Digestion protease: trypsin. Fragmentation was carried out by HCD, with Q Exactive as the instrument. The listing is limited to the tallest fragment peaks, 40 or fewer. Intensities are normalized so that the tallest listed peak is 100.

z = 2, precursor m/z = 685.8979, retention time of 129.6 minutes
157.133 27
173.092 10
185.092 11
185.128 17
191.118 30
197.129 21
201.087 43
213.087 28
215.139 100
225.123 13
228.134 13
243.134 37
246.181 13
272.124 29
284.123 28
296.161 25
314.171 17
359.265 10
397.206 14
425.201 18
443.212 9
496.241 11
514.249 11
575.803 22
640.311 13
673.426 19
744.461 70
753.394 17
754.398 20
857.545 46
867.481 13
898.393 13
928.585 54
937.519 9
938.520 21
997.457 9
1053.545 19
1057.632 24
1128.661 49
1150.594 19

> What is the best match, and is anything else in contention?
{"EIAEAIANSLLVK": "99%"}

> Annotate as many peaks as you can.
  246.181 y(2)+
  359.265 y(3)+
  673.426 y(6)+
  744.461 y(7)+
  857.545 y(8)+
  928.585 y(9)+
  1057.632 y(10)+
  1128.661 y(11)+
  243.134 b(2)+
  314.171 b(3)+
  443.212 b(4)+
  514.249 b(5)+
  225.123 b(2)-H2O+
  296.161 b(3)-H2O+
  425.201 b(4)-H2O+
  496.241 b(5)-H2O+
  215.139 a(2)+
  157.133 internal-IA-CO
  173.092 internal-AE-CO
  185.128 internal-IA
  201.087 internal-AE
  272.124 internal-AEA

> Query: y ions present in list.
y2, y3, y6, y7, y8, y9, y10 and y11.

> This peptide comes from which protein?
Arginine biosynthesis bifunctional protein ArgJ (argJ, O67100), residues 273 to 285.

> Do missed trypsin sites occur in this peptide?
Missed cleavages: none.

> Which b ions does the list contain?
b2, b3, b4 and b5.